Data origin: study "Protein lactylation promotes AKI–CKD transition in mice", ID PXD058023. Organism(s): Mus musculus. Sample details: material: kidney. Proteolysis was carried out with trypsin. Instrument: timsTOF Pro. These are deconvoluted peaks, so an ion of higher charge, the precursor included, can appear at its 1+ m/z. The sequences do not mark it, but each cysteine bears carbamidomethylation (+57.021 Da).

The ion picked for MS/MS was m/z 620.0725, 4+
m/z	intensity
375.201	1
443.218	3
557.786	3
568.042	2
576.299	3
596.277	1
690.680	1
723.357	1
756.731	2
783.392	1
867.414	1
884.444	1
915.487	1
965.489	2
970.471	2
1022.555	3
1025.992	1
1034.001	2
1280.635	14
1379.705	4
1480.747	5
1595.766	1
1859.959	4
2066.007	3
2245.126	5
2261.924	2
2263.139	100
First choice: TLPVQEK[hydroxyisobutyryl]DTVEESARPHLEGR
Certainty: outside chance
Measured neutral mass: 2476.261 Da
Fragment ions:
2263.139,y19
1280.635,y11
2245.126,y19-H2O
1480.747,y13
1379.705,y12
576.299,y10++
1022.555,y9
1034.001,y17++
783.392,int. PVQEK[hydroxyisobutyryl]D
1595.766,y14